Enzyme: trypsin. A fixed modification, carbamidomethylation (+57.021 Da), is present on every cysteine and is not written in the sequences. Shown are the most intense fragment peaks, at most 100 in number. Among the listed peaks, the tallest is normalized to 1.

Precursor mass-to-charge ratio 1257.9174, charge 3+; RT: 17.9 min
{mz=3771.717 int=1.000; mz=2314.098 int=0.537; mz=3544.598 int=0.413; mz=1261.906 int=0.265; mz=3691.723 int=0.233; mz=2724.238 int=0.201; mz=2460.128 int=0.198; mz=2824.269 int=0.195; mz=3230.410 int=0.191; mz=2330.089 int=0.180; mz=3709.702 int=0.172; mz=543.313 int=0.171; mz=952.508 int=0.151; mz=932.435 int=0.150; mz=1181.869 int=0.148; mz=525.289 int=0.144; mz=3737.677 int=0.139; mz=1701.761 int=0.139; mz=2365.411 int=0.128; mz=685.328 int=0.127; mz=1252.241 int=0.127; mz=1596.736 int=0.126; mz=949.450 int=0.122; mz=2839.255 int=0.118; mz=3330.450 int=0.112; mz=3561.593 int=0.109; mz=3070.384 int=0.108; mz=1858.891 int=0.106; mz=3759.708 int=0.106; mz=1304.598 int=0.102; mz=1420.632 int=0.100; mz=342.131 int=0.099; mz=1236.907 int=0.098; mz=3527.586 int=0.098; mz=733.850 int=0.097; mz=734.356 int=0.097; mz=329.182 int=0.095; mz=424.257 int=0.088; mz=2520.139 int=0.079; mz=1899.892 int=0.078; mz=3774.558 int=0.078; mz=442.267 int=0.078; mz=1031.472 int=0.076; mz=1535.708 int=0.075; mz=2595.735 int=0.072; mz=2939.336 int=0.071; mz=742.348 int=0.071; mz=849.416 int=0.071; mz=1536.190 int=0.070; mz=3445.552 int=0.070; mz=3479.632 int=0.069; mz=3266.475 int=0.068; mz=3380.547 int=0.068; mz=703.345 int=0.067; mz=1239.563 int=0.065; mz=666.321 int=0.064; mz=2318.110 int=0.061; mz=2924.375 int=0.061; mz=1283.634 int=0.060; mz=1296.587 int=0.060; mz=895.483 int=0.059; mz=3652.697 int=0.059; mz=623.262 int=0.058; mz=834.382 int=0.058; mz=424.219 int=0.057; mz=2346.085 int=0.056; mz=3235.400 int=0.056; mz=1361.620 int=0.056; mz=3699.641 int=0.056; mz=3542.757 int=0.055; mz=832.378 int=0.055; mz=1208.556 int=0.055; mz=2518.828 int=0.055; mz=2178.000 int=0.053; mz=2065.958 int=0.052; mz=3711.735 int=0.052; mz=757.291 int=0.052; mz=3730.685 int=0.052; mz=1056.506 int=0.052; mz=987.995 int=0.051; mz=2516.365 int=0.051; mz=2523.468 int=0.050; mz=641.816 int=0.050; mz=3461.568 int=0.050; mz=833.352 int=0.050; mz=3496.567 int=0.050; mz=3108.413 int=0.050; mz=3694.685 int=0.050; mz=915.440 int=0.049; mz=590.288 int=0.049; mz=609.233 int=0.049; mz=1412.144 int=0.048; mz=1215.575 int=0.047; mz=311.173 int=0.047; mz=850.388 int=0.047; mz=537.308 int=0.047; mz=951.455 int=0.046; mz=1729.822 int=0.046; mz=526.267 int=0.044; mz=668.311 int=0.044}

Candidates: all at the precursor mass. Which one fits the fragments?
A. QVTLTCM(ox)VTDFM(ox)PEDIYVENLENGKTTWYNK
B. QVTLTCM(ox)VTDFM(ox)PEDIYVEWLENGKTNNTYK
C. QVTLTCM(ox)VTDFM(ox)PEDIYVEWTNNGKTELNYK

Option C. Compare the matched b and y ions: 15 for A, 14 for B and 19 for C.

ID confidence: firm
What each peak is: 424.219 (y(3) +NYK), 537.308 (y(4) +L), 895.483 (y(7) +KTE), 952.508 (y(8) +G), 734.356 (y(12)++), 1596.736 (y(13) +E), 1858.891 (y(15) +YV), 2460.128 (y(20)), 1361.620 (y(22)++ +DF), 1412.144 (y(23)++ +T), 3330.450 (y(27)), 3544.598 (y(29) +TL), 329.182 (b(3) +QVT), 442.267 (b(4) +L), 543.313 (b(5) +T), 703.345 (b(6) +C), 850.388 (b(7) +M(ox)), 949.450 (b(8) +V), 3235.400 (b(27)), 3266.475 (y(27)-CH4SO), 3527.586 (y(29)-NH3), 311.173 (b(3)-H2O), 424.257 (b(4)-H2O), 685.328 (b(6)-H2O), 832.378 (b(7)-H2O), 833.352 (b(7)-NH3), 932.435 (b(8)-NH3), 3445.552 (b(29)-NH3), 1252.241 (precursor-NH3+++), 3771.717 (precursor), 342.131 (int. PED)